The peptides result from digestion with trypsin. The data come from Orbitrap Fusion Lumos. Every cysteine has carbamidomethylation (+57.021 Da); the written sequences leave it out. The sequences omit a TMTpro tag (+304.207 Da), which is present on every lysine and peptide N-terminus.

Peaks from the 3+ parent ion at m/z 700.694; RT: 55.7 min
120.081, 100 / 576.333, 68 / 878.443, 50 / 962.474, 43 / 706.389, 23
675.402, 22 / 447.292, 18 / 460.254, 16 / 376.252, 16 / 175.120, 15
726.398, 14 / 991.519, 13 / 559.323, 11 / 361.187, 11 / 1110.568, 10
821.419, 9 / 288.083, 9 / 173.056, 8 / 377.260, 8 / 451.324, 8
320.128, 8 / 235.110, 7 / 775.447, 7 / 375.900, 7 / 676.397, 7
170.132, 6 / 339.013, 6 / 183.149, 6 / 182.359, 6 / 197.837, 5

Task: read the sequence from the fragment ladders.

The precursor ion at m/z 700.694 carries charge 3+, so its neutral mass is 2099.060 Da.

Here is the y series, read from the C-terminus and starting from water plus a proton (19.018):
y1 175.120: +156.102 = R
y? 361.187: +186.067 = a gap consistent with W, or A + D, or E + G
y? 460.254: +99.067 = V
y? 559.323: +99.069 = V
y? 706.389: +147.066 = F
y? 821.419: +115.030 = D
y? 878.443: +57.024 = G
y? 991.519: +113.076 = L/I
From the last y ion up to MH+: 1108.55 = unidentified residues

b ladder, read from the N-terminal end, beginning with a proton (1.007):
b1 376.252: +375.245 = A with the terminal +304.21
b2 447.292: +71.040 = A
b3 576.333: +129.041 = E
b4 675.402: +99.069 = V
b? 962.474: +287.072 = unidentified residues

Given the precursor mass, the b ion at 962.474 and the y ion at 991.519 break bonds that are 147.08 apart: F

Putting the steps together: AAEV(287.072 Da)FLGDFVV(186.067 Da)R. This is not a full sequence. Read L as L or I.

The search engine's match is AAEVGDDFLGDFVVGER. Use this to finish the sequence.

GDD weighs 287.075, for the gap of 287.072.
GE weighs 186.064, for the gap of 186.067.
Calculated mass 2099.050 Da; observed 2099.060 Da.

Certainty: 99%
Peak identities: 120.081 immonium F, 576.333 b3, 878.443 y8, 962.474 b7, 706.389 y6, 675.402 b4, 447.292 b2, 460.254 y4, 376.252 b1, 175.120 y1, 991.519 y9, 559.323 y5, 361.187 y3, 821.419 y7, 288.083 GDD internal, 173.056 GD internal, 320.128 GDF internal